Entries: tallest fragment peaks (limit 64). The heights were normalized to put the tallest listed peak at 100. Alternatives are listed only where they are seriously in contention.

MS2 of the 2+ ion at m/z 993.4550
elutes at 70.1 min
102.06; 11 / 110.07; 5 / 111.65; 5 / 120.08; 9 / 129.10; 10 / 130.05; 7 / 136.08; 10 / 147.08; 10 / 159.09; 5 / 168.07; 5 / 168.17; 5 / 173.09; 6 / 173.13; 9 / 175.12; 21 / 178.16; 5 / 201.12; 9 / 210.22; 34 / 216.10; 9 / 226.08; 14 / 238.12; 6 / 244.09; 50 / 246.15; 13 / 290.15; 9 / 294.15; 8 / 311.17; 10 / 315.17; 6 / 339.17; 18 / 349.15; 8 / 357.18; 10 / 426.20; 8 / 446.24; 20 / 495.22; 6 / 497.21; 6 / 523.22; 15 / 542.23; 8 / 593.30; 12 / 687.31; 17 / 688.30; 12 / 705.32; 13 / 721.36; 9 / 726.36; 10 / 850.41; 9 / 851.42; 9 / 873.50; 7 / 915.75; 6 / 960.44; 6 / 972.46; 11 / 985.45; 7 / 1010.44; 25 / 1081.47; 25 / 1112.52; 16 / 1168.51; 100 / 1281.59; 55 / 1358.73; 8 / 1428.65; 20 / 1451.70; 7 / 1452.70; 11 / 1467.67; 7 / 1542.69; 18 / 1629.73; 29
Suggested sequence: ENISNFLSAC[+57.0215]EQFGVDR
Confidence in the match: 99%
Calculated monoisotopic mass: 1984.8949 Da | Share of listed intensity explained: 65% | Bonds covered: 14 of 16 | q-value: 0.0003 | Source protein: Myophilin-like isoform X1 (LOC116302598, A0A6P8IMJ4) | Location: 91-107 | Peptide ends: one end was not made by the enzyme | Residues the ladder does not order: E1-N2, G14-V15
Matched peaks: {"1168.51": "y10", "1281.59": "y11", "244.09": "b2", "1629.73": "y14", "1010.44": "y8", "1081.47": "y9", "175.12": "y1", "1428.65": "y12", "446.24": "y4", "1542.69": "y13", "339.17": "b3-H2O", "687.31": "b6-H2O", "226.08": "b2-H2O", "705.32": "b6", "593.30": "y5", "102.06": "a1", "357.18": "b3", "850.41": "y7", "290.15": "y2", "201.12": "int(IS)", "173.13": "int(IS-CO)", "120.08": "immonium F", "216.10": "a2", "721.36": "y6", "349.15": "int(SNF)", "426.20": "b4-H2O", "315.17": "int(NIS)", "497.21": "y8-NH3 2+"}

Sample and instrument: The sample material stems from Actinia fragacea. Conditions of this sample: extract: SDT buffer protein extract, trypsin digest. The digesting enzyme was trypsin. Instrument: Q Exactive HF, HCD.